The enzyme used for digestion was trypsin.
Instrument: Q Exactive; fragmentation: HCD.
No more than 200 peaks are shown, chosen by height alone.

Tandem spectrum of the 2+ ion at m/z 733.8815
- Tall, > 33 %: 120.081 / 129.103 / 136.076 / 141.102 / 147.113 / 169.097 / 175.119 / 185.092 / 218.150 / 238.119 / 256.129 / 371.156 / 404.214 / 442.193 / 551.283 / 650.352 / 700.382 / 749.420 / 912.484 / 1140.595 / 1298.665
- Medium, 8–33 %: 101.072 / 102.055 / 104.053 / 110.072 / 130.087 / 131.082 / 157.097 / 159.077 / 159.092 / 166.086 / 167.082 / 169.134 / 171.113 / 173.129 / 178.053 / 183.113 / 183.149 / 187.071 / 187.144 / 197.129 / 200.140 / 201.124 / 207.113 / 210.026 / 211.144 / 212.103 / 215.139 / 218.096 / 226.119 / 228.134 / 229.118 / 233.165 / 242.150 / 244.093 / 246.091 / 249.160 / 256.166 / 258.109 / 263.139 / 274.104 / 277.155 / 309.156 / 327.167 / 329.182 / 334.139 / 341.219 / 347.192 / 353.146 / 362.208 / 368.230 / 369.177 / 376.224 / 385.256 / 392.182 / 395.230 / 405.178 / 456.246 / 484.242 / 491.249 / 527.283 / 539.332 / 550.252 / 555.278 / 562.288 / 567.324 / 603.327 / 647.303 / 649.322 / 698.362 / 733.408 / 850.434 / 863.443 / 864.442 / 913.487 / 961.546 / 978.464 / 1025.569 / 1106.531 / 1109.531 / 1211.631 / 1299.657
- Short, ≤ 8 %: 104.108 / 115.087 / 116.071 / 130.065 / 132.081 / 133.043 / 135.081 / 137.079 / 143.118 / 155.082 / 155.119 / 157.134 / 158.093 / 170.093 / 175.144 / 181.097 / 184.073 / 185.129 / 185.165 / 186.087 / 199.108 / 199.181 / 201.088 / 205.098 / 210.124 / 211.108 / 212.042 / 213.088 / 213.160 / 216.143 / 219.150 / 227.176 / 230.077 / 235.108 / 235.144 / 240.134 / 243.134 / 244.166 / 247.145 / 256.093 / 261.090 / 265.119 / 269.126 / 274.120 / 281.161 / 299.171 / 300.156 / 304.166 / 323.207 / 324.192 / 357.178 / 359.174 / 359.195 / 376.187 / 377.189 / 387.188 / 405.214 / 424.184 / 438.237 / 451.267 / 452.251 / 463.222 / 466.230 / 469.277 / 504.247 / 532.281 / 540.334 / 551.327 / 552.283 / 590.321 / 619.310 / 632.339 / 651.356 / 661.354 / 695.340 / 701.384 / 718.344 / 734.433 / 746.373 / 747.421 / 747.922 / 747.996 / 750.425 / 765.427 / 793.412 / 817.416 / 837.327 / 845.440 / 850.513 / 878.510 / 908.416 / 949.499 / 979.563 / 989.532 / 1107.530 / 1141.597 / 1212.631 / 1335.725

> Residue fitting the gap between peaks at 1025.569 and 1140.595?
The observed gap, 115.026, agrees with the residue mass of aspartate (D), 115.027.

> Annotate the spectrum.
147.113: y1 +K
218.150: y2 +A
347.192: y3 +E
404.214: y4 +G
551.283: y5 +F
650.352: y6 +V
749.420: y7 +V
912.484: y8 +Y
1025.569: y9 +I
1140.595: y10 +D
1211.631: y11 +A
1298.665: y12 +S
698.362: y13(2+) +P
169.097: b2 +AP
256.129: b3 +S
327.167: b4 +A
442.193: b5 +D
555.278: b6 +I
718.344: b7 +Y
817.416: b8 +V
129.103: y1-H2O
130.087: y1-NH3
200.140: y2-H2O
201.124: y2-NH3
329.182: y3-H2O
387.188: y4-NH3
632.339: y6-H2O
562.288: y10-NH3(2+)
238.119: b3-H2O
309.156: b4-H2O
424.184: b5-H2O
141.102: a2
228.134: a3
299.171: a4
527.283: a6
131.082: SA-CO internal
157.097: PS-CO internal
159.077: SA internal
167.082: PS-H2O internal
185.092: PS internal
187.071: AD internal
201.088: EA internal
205.098: FG internal
219.150: VF-CO internal
229.118: DI internal
235.144: YV-CO internal
247.145: VF internal
249.160: IY-CO internal
256.093: SAD-H2O internal
258.109: GEA internal
263.139: YV internal
274.104: SAD internal
277.155: IY internal
300.156: ADI internal
304.166: VFG internal
334.139: FGE internal
362.208: YVV internal
371.156: PSAD internal
376.224: IYV internal
392.182: DIY internal
405.178: FGEA internal
463.222: ADIY internal
484.242: PSADI internal
491.249: DIYV internal
647.303: PSADIY internal
102.055: imm E
120.081: imm F
136.076: imm Y
137.079: imm Y iso1
405.214: y4 iso1
552.283: y5 iso1
651.356: y6 iso1
750.425: y7 iso1
913.487: y8 iso1
1141.597: y10 iso1
1212.631: y11 iso1
1299.657: y12 iso1

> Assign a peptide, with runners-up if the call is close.
APSADIYVVFGEAK, probability 0.99

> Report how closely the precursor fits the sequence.
Against the calculated m/z of 733.8799, the error is +2.1 ppm.

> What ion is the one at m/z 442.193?
The peak at m/z 442.193 is b5: the first 5 residues (APSAD), charge 1+.

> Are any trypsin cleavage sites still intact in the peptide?
None present.

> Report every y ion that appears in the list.
y1, y2, y3, y4, y5, y6, y7, y8, y9, y10, y11, y12 and y13.